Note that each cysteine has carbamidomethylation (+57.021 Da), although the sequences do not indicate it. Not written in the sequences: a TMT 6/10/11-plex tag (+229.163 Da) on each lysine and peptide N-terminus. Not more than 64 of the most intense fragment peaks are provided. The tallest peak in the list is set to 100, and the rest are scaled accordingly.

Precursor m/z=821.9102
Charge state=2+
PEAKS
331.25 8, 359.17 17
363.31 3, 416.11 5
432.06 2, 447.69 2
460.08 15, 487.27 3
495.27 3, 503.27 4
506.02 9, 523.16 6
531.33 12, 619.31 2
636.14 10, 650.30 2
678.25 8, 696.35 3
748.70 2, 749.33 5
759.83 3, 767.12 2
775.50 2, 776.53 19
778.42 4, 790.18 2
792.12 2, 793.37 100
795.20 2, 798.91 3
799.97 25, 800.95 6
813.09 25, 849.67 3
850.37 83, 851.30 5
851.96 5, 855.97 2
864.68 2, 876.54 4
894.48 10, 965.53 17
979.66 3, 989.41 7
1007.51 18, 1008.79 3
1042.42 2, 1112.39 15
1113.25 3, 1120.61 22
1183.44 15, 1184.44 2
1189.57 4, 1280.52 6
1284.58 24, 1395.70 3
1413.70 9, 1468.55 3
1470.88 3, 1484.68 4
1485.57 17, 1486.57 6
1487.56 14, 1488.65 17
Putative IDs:
1) ETAFDTLICMGR, 0.99
Modifications: only the fixed ones; Chemical formula: C67[13C]4H116N17[15N]O22S2; Calculated mass: 1641.8058 Da; Precursor mass error: +0.1 ppm; Matched intensity: 71%; Bonds covered: 10 of 11; Protein match: Ribosomal RNA-processing protein 12 (RRP12, Q12754); Organism: Saccharomyces cerevisiae; Neutral mass: 1641.806 Da; Order not shown by the fragments: M10-G11
Peak annotations: 331.25 (a1), 359.17 (b1), 363.31 (y3), 460.08 (b2), 503.27 (a3), 506.02 (y4-NH3), 523.16 (y4), 531.33 (b3), 619.31 (y5-NH3), 636.14 (y5), 650.30 (a4), 678.25 (b4), 749.33 (y6), 775.50 (b5-H2O), 793.37 (b5), 813.09 (p-H2O^2), 850.37 (y7), 851.30 (y7 isotope), 876.54 (b6-H2O), 894.48 (b6), 965.53 (y8), 989.41 (b7-H2O), 1007.51 (b7), 1112.39 (y9), 1113.25 (y9 isotope), 1120.61 (b8), 1183.44 (y10), 1184.44 (y10 isotope), 1280.52 (b9), 1284.58 (y11), 1468.55 (b11)

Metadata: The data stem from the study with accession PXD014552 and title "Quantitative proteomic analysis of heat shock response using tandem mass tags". The sample material stems from Saccharomyces cerevisiae. Reduction (TCEP), alkylation (iodoacetamide), chloroform-methanol cleanup, trypsin digestion, Sep-Pak desalting, TMT 2-plex labelling, basic-pH C18 fractionation into super-fractions, nano-LC C18 on Orbitrap Fusion/Lumos with CID MS2 ion trap and SPS-HCD MS3 (multinotch). Sample details: run type: fraction series; method: TMT 2-plex, multinotch SPS-MS3, Orbitrap Fusion; fraction: super-fraction 4. Fragment tolerance: 0.5 m/z.